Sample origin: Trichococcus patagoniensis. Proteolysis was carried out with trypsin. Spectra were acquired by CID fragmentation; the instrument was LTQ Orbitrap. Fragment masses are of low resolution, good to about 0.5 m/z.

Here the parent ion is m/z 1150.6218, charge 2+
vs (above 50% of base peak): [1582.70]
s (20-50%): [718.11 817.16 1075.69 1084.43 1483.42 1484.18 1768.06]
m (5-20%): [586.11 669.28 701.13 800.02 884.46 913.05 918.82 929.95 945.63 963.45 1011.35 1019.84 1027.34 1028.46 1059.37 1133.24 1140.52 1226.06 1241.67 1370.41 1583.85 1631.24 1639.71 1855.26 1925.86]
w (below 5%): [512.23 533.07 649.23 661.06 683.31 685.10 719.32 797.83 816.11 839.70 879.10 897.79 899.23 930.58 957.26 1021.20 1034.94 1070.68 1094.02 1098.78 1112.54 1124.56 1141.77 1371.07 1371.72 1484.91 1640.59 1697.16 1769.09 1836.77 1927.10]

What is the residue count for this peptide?
The peptide has 22 residues.

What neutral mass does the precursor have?
Evaluating 2 × (m/z − 1.00728) gives 2299.229 Da.

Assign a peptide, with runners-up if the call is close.
VRQTAITQEITEIVGGASALEN
Confidence in the match: fairly confident, 90%
Could also be: none in contention

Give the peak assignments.
  533.07 y5
  661.06 y7
  718.11 y8
  817.16 y9
  1059.37 y11
  669.28 b6
  1027.34 b9
  1140.52 b10
  1241.67 b11
  1370.41 b12
  1483.42 b13
  1582.70 b14
  1639.71 b15
  1768.06 b17
  884.46 b17^2
  1925.86 b19
  1019.84 b20^2
  1084.43 b21^2
  586.11 y6-H2O
  701.13 y8-NH3
  1836.77 b18-H2O
  918.82 b18-H2O^2
  1112.54 a10
  1028.46 b9 iso1
  1583.85 b14 iso1
  1640.59 b15 iso1
  1769.09 b17 iso1

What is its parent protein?
ATP synthase gamma chain (atpG, A0A2T5IN58), residues 285 to 306.

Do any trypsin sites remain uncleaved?
The peptide has 1, after R2.